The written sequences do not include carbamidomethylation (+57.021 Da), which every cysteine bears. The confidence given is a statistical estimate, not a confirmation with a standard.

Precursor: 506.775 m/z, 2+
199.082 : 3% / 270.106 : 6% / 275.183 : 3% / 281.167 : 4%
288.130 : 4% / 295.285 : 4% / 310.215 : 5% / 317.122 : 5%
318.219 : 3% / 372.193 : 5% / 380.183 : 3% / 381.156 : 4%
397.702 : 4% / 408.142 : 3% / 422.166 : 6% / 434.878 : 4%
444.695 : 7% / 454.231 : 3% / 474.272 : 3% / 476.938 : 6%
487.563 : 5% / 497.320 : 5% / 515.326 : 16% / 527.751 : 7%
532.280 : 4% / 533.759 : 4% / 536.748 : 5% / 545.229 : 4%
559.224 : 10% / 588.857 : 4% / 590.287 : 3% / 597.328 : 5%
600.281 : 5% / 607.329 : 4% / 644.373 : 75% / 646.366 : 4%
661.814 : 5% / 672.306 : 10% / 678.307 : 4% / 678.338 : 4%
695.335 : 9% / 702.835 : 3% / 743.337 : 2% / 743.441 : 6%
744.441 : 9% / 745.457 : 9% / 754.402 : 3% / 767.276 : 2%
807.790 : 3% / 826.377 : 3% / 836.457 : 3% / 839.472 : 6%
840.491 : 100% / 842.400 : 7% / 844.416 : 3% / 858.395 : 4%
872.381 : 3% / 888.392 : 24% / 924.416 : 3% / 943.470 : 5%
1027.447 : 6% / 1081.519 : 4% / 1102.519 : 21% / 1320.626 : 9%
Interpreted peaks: 515.326: y4; 644.373: y5; 743.441: y6; 840.491: y7; 270.106: b3; 497.320: y4-H2O; 454.231: int(PVEQ)
Best candidate: GDPVEQLVR
Assignment confidence: almost certain, 98%
Alternative assignments: none
Modified residues: none
Elemental formula: C43H73N13O15
Monoisotopic mass: 1011.5349 Da
Share of listed intensity explained: 41%
Bond coverage: 4 of 8
From protein: Tensin-2 (TNS2, Q63HR2)
Organism: Homo sapiens

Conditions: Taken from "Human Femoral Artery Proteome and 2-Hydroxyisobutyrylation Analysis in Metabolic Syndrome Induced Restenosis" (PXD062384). This sample is of Homo sapiens origin. Digestion: trypsin. MS/MS acquired on timsTOF Pro. Fragment peaks have been charge-reduced to 1+ wherever their charge could be determined.